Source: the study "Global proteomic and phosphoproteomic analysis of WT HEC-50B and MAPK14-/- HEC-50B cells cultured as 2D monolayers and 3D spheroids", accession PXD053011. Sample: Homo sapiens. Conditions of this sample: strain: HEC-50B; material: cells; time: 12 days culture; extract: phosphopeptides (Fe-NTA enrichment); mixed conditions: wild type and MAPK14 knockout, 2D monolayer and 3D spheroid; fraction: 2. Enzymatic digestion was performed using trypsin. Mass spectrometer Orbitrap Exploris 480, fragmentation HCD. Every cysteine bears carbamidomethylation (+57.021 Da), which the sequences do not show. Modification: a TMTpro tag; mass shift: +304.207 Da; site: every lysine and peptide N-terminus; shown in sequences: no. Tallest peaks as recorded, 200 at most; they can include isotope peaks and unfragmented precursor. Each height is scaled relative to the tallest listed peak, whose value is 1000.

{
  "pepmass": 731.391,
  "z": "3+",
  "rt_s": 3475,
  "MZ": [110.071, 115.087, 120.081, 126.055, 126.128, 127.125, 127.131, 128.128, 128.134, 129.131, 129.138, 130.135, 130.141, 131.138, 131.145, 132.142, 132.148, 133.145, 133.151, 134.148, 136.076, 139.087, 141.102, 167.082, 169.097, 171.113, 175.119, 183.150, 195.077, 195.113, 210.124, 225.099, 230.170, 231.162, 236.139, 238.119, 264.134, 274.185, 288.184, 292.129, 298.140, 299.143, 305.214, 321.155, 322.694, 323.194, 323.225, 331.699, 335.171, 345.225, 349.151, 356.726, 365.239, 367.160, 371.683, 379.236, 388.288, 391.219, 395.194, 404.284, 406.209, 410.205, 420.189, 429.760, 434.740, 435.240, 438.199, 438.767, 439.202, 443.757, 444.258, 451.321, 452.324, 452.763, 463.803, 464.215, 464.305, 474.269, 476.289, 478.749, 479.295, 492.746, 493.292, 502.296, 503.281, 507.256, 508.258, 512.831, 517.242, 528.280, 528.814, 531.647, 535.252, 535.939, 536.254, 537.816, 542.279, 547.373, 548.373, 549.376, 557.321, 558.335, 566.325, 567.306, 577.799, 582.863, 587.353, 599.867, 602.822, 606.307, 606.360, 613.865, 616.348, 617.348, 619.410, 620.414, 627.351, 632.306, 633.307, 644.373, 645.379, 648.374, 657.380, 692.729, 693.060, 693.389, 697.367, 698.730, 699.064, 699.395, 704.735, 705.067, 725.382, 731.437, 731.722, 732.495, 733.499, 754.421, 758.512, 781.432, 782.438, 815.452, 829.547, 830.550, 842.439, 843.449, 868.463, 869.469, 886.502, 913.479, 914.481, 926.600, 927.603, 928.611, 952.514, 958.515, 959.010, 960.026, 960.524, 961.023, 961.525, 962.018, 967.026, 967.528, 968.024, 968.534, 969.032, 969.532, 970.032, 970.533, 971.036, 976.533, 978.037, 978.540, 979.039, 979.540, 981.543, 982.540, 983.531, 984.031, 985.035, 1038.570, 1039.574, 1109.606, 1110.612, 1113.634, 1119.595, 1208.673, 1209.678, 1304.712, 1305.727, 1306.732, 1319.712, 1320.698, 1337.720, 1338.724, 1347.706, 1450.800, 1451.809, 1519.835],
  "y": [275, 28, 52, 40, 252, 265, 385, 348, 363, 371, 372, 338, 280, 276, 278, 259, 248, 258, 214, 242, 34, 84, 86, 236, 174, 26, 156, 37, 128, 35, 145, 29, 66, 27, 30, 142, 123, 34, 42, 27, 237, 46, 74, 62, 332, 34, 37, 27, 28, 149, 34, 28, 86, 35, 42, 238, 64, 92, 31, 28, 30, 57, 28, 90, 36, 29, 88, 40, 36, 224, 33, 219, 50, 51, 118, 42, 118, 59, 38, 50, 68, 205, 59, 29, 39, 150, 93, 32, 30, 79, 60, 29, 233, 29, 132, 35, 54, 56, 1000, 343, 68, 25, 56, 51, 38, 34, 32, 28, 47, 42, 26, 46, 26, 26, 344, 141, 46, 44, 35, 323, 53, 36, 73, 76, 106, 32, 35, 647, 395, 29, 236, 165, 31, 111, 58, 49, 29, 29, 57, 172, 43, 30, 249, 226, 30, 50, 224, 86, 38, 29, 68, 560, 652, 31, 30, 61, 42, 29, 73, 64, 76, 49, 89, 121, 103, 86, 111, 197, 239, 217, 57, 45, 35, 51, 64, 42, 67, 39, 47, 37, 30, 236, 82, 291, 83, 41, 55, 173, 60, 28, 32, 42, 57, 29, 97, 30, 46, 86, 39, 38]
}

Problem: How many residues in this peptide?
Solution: Peptide length = 17 residues.

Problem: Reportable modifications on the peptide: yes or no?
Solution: Yes. Present: phosphorylation on S3.

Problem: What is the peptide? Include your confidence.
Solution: RNS[Phospho]IEVAGLSHGLEGLR - 99%

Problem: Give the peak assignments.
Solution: 110.071 imm. H, 126.128 reporter ion, 127.125 reporter ion, 127.131 reporter ion, 128.128 reporter ion, 128.134 reporter ion, 129.131 reporter ion, 129.138 reporter ion, 130.135 reporter ion, 130.141 reporter ion, 131.138 reporter ion, 131.145 reporter ion, 132.142 reporter ion, 132.148 reporter ion, 133.145 reporter ion, 133.151 reporter ion, 134.148 reporter ion, 175.119 y1, 231.162 b1^2+, 288.184 b2^2+, 305.214 intact tag, 322.694 y6^2+, 323.194 y6^2+ iso1, 345.225 y3, 371.683 b3^2+, 379.236 b4-H3PO4^2+, 391.219 y7^2+, 434.740 y8^2+, 435.240 y8^2+ iso1, 443.757 b5-H3PO4^2+, 444.258 b5-H3PO4^2+ iso1, 474.269 y4, 492.746 b5^2+, 493.292 b6-H3PO4^2+, 528.814 b7-H3PO4^2+, 542.279 b6^2+, 557.321 b8-H3PO4^2+, 558.335 b2-NH3, 577.799 b7^2+, 587.353 y5, 606.307 b8^2+, 613.865 b9-H3PO4^2+, 627.351 y6-NH3, 644.373 y6, 645.379 y6 iso1, 657.380 b10-H3PO4^2+, 697.367 b10-H2O^2+, 698.730 p-H3PO4^3+, 699.064 p-H3PO4^3+ iso1, 699.395 p-H3PO4^3+ iso2, 725.382 p-H2O^3+, 754.421 b12-H3PO4^2+, 781.432 y7, 782.438 y7 iso1, 868.463 y8, 869.469 y8 iso1, 886.502 b5-H3PO4, 981.543 y9, 982.540 y9 iso1, 1038.570 y10, 1039.574 y10 iso1, 1109.606 y11, 1110.612 y11 iso1, 1113.634 b8-H3PO4, 1208.673 y12, 1209.678 y12 iso1, 1319.712 y13-H2O, 1320.698 y13-NH3, 1337.720 y13, 1338.724 y13 iso1, 1450.800 y14, 1451.809 y14 iso1, 1519.835 y15-H3PO4

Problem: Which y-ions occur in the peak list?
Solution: y1, y3, y4, y5, y6, y7, y8, y9, y10, y11, y12, y13 and y14.

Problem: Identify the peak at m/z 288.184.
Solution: It is b2^2+ at m/z 288.184: the first 2 residues (RN), charge 2+.

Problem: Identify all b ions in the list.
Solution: b1, b2, b3, b5, b6, b7 and b8.